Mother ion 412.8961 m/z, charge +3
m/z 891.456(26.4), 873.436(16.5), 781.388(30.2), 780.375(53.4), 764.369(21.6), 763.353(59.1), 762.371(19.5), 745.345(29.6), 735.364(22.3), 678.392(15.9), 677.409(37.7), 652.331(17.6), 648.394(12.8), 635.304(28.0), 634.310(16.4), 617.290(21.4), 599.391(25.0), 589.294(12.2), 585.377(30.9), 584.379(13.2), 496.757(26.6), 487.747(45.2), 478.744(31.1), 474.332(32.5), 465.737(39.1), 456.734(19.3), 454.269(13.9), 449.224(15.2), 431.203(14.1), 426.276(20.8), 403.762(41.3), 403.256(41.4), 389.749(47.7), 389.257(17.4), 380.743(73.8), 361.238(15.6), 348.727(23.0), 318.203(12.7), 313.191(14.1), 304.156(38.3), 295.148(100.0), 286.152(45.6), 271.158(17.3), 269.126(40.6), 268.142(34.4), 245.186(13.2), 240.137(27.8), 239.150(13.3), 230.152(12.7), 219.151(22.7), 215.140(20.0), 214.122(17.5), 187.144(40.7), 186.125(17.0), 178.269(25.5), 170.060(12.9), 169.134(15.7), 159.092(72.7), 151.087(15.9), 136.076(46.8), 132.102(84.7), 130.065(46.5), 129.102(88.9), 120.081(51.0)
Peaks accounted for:
- y1, 132.102
- y2, 245.186
- y4, 474.332
- b2, 286.152
- b3, 449.224
- b4, 635.304
- b5, 763.353
- b6, 891.456
- b7²⁺, 496.757
- y5-H2O, 584.379
- b2-H2O, 268.142
- b2-NH3, 269.126
- b3-H2O, 431.203
- b4-H2O, 617.290
- b5-H2O, 745.345
- b6-H2O, 873.436
- b7-H2O²⁺, 487.747
- a5, 735.364
- internal RYWQ, 634.310
- Y immonium, 136.076
- W immonium, 159.092
Sequence: ERYWQKTLL (prob. 99%)
Modifications: none
Monoisotopic mass: 1235.6663 Da
Mass error: +0.2 ppm
Matched intensity: 36%
From protein: Plexin-D1 (PLXND1, Q9Y4D7)
Protein positions: 1301-1309
Precursor neutral mass: 1235.666 Da

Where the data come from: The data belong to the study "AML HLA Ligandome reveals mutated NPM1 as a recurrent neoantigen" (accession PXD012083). Derived from Homo sapiens. Conditions of this sample: clinical group: acute myeloid leukemia; extract: HLA-bound peptides (immunoprecipitation). No protease step here; the peptides were measured undigested. These are HCD spectra.